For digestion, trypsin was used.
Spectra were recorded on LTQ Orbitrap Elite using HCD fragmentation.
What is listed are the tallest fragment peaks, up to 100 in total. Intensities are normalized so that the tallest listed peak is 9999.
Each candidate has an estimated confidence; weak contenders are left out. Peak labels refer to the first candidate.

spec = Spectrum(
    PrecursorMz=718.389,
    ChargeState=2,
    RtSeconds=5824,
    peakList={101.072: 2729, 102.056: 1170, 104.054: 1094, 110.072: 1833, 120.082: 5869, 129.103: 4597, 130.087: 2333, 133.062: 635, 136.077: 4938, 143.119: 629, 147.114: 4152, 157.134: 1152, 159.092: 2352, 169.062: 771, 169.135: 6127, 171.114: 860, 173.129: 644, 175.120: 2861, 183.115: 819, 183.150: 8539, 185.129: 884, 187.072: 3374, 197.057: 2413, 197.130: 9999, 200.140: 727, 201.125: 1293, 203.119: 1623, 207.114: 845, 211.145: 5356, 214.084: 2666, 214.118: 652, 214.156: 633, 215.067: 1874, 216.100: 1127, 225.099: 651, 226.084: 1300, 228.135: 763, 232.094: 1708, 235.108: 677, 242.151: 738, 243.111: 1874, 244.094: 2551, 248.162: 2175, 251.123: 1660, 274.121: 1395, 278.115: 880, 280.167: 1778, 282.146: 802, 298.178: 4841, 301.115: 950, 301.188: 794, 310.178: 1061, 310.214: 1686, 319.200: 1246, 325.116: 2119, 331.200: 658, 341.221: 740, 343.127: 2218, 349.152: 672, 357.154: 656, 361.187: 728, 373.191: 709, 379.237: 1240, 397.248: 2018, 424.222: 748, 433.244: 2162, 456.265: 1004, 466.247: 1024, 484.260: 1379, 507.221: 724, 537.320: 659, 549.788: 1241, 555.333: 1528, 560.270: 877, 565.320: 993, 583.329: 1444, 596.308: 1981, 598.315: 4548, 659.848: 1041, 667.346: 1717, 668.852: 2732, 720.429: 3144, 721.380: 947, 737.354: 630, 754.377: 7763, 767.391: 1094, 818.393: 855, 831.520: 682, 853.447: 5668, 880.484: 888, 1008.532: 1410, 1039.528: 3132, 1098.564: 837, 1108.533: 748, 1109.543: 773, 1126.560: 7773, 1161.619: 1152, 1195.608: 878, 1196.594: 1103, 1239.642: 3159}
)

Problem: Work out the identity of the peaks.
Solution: 147.114 -> y1 | 248.162 -> y2 | 319.200 -> y3 | 433.244 -> y4 | 596.308 -> y5 | 667.346 -> y6 | 754.377 -> y7 | 853.447 -> y8 | 1039.528 -> y9 | 1126.560 -> y10 | 1239.642 -> y11 | 668.852 -> y12^2 | 197.130 -> b2 | 310.214 -> b3 | 397.248 -> b4 | 583.329 -> b5 | 129.103 -> y1-H2O | 130.087 -> y1-NH3 | 301.188 -> y3-H2O | 737.354 -> y7-NH3 | 1109.543 -> y10-NH3 | 659.848 -> y12-H2O^2 | 379.237 -> b4-H2O | 565.320 -> b5-H2O | 169.135 -> a2 | 555.333 -> a5 | 173.129 -> int. LS-CO | 183.115 -> int. LS-H2O | 183.150 -> int. PL-CO | 201.125 -> int. LS | 207.114 -> int. AY-CO | 211.145 -> int. PL | 235.108 -> int. AY | 274.121 -> int. SW | 278.115 -> int. YN | 280.167 -> int. PLS-H2O | 298.178 -> int. PLS | 349.152 -> int. AYN | 373.191 -> int. SWV | 484.260 -> int. PLSW | 136.077 -> Y immonium | 159.092 -> W immonium

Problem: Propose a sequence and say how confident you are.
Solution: {"VPLSWVSAYNATK": 0.99}

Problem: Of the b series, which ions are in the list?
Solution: b2, b3, b4 and b5.

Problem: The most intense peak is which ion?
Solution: The peak at m/z 197.130 is assigned to b2, which represents the first 2 residues (VP), charge 1+.